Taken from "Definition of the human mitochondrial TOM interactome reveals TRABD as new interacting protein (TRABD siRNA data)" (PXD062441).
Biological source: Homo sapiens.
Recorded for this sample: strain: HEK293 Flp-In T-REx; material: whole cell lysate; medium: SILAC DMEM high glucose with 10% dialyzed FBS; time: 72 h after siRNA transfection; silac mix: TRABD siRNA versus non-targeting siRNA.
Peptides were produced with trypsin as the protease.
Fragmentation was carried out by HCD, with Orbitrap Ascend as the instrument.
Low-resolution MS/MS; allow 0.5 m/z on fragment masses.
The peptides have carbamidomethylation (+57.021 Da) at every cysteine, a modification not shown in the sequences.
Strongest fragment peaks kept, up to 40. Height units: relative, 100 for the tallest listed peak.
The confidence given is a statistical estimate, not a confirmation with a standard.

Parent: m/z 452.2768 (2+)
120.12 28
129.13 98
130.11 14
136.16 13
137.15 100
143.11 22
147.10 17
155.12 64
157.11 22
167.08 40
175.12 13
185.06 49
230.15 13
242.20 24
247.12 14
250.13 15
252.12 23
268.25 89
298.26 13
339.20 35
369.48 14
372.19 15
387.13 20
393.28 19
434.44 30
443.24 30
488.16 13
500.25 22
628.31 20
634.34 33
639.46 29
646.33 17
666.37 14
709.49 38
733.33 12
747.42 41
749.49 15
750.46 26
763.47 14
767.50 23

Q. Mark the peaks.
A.
137.15,y1-H2O
155.12,y1
247.12,b2-H2O
268.25,y2
443.24,parent-H2O++
639.46,y5
749.49,b6
750.46,y6-NH3
767.50,y6

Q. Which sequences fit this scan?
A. K(+8)QIEELK(+8), secure

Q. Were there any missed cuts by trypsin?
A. No missed cleavages.

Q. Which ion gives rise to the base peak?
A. The peak at m/z 137.15 is the ion y1-H2O, which here means the last residue (K), charge 1+ after loss of water.

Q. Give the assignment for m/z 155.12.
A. m/z 155.12 corresponds to y1, i.e. the last residue (K), charge 1+.